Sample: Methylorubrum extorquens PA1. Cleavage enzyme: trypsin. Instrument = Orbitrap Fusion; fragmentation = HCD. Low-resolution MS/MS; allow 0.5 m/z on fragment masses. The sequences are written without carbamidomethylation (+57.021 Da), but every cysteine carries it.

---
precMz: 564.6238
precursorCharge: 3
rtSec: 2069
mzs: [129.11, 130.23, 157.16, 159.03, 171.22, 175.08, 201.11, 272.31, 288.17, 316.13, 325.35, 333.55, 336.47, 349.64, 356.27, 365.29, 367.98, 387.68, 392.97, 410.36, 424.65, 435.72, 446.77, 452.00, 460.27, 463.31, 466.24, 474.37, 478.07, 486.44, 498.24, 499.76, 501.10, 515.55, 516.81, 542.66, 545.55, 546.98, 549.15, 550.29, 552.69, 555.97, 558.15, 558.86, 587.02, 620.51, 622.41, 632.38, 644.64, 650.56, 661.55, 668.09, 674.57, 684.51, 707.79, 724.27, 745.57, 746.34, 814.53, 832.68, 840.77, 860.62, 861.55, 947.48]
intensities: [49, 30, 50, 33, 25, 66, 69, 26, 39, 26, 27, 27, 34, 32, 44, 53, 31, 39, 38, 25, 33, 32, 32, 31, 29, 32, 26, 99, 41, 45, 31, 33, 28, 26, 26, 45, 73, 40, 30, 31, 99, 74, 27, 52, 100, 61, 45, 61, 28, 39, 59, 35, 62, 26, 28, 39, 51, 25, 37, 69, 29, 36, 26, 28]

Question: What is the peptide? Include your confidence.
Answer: LRQM[+15.9949]SPMSAEATVVR, very high

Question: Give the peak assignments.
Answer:
y1 175.08
y5 545.55
y6 674.57
y7 745.57
y8 832.68
b5 632.38
b7 860.62
b8 947.48
b9-H2O²⁺ 501.10
y4 or b8²⁺ 474.37
precursor-H2O³⁺ 558.86

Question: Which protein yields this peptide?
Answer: Lon protease (lon, A0AAX3WQH4), residues 284 to 298 (other genes whose proteins hold it: 1).

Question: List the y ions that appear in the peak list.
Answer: y1, y5, y6, y7 and y8.